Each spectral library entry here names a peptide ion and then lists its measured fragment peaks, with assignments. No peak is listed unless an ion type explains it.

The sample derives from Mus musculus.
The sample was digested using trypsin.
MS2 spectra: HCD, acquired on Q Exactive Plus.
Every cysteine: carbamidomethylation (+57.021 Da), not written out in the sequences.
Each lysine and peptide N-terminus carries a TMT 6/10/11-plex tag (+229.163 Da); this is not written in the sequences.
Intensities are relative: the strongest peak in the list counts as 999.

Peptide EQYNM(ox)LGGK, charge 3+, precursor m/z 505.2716
[136.075, 431] [Y immonium];
[230.170, 985] [cleaved tag];
[278.113, 48] [YN internal];
[331.217, 60] [a1];
[359.212, 200] [b1];
[376.275, 318] [y1];
[433.296, 250] [y2];
[459.275, 63] [a2];
[487.271, 427] [b2];
[490.317, 999] [y3];
[603.401, 175] [y4];
[622.336, 76] [a3];
[650.333, 209] [b3];
[736.380, 55] [a4];
[764.375, 358] [b4]
Assignment confidence: secure